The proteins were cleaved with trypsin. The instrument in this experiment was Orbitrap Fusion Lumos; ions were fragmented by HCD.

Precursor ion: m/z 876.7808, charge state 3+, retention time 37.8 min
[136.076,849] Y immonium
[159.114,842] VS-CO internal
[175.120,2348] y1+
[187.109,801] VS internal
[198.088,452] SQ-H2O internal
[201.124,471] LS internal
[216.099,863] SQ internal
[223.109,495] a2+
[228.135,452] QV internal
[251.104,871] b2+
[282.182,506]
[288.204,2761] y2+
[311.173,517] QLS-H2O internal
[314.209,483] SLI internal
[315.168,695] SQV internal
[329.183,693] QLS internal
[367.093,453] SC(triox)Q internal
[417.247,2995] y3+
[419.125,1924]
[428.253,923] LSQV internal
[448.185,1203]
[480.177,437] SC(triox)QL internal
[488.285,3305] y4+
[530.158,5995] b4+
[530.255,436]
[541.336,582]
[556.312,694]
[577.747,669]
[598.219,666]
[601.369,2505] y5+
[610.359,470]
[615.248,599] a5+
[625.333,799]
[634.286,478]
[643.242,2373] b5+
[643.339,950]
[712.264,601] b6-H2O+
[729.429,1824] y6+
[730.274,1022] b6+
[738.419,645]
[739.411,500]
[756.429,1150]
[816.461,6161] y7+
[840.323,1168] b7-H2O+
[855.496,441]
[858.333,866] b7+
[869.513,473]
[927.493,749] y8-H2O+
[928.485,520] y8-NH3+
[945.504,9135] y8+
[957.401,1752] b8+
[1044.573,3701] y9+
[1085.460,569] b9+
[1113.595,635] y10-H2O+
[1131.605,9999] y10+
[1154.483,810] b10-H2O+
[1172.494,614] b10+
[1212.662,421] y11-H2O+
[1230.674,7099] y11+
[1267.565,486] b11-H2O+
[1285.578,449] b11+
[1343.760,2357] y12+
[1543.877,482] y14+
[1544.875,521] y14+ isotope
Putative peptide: YSC(triox)QLSQVQSLIVSVESQLAEIR [probable]
Modifications: trioxidation on C3
Monoisotopic mass: 2627.3112 Da
Mass error: +3.5 ppm
Backbone bonds with an ion: 20 of 22
Precursor neutral mass: 2627.321 Da